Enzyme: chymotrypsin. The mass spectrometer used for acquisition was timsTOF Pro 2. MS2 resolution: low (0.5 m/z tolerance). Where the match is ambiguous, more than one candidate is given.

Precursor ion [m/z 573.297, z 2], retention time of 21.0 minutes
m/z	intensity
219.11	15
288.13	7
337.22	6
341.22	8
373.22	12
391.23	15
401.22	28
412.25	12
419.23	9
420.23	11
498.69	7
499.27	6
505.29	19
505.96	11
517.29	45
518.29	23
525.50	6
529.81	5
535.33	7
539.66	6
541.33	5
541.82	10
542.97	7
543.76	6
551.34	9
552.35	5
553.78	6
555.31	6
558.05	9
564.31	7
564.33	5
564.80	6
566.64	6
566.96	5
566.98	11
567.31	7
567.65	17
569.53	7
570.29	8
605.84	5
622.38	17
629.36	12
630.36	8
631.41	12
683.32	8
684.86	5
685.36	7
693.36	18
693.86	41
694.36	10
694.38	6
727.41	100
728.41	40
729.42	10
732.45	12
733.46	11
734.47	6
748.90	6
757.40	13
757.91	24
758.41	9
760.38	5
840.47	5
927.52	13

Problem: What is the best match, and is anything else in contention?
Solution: M[Oxidation]ASIPLPDKAS (confidence 99%)

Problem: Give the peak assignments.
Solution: 420.23 is y4, 517.29 is y5, 727.41 is y7, 840.47 is y8, 927.52 is y9, 219.11 is b2, 419.23 is b4, 629.36 is b6, 401.22 is b4-H2O, 391.23 is a4, 564.31 is precursor-H2O(2+), 728.41 is y7 13C

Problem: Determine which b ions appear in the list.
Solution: b2, b4 and b6.

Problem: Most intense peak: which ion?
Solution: m/z 727.41 is identified as y7, representing the last 7 residues (PLPDKAS), charge 1+.